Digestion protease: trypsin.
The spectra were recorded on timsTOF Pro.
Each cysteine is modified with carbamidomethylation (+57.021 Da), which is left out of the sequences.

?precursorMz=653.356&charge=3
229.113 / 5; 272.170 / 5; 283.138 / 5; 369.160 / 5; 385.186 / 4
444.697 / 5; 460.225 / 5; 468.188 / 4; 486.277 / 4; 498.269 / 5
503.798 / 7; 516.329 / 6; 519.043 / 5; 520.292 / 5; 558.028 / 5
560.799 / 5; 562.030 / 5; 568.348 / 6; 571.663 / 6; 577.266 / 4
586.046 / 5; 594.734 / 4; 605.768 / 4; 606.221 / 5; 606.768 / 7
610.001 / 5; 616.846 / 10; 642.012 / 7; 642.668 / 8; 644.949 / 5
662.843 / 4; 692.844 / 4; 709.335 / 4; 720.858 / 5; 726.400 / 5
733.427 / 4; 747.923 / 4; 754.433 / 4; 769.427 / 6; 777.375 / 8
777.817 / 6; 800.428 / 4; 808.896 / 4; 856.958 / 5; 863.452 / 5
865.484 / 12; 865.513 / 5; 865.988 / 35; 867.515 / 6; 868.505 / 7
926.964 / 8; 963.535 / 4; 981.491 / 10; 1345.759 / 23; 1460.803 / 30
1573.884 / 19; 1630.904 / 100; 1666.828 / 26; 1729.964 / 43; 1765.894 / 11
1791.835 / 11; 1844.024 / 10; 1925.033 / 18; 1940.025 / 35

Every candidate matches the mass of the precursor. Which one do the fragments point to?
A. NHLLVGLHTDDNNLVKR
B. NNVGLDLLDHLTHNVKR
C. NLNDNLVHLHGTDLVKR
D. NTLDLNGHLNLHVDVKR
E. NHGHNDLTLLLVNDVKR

NNVGLDLLDHLTHNVKR, listed as B. b and y ion matches: 2 for A, 13 for B, 1 for C, 1 for D and 1 for E.

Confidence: 0.99
Peak annotations: 1630.904 is y14, 1729.964 is y15, 1460.803 is y12, 1345.759 is y11, 1573.884 is y13, 865.484 is y15(2+), 1844.024 is y16, 616.846 is y10(2+), 867.515 is y7, 516.329 is y4, 498.269 is b5, 754.433 is y6, 385.186 is b4